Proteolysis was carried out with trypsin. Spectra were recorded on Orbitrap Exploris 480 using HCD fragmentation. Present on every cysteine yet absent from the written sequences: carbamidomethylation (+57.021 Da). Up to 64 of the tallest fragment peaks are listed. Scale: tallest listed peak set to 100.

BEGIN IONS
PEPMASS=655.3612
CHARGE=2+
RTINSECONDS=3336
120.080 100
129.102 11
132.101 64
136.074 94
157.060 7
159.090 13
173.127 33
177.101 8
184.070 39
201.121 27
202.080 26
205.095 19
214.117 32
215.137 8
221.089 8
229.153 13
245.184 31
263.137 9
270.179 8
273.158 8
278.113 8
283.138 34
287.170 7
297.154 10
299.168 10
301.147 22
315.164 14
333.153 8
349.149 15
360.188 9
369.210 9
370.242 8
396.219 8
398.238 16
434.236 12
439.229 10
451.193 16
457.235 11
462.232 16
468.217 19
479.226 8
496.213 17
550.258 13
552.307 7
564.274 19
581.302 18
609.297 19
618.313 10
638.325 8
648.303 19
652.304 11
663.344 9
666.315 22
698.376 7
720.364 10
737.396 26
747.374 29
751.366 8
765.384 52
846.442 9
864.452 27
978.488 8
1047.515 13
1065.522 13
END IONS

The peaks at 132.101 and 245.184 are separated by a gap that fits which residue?
The gap amounts to 113.083; the matching residue is leucine or isoleucine (L/I) at residue mass 113.084.

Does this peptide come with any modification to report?
No, nothing to report.

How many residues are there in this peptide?
Number of residues: 13.

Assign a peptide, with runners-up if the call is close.
1. FGYGALGVVNSIL, probability 0.99

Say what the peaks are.
* 132.101 = y1
* 245.184 = y2
* 205.095 = b2
* 496.213 = b5
* 609.297 = b6
* 666.315 = b7
* 765.384 = b8
* 864.452 = b9
* 978.488 = b10
* 1065.522 = b11
* 648.303 = b7-H2O
* 747.374 = b8-H2O
* 846.442 = b9-H2O
* 1047.515 = b11-H2O
* 177.101 = a2
* 468.217 = a5
* 581.302 = a6
* 638.325 = a7
* 173.127 = SI-CO internal
* 184.070 = NS-H2O internal
* 201.121 = SI internal
* 202.080 = NS internal
* 214.117 = VN internal
* 221.089 = GY internal
* 270.179 = LGV internal
* 278.113 = GYG internal
* 283.138 = VNS-H2O internal
* 297.154 = NSI-H2O internal
* 299.168 = GALG internal
* 301.147 = VNS internal
* 315.164 = NSI internal
* 349.149 = GYGA internal
* 120.080 = imm(F)
* 136.074 = imm(Y)

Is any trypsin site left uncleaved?
No missed cleavages.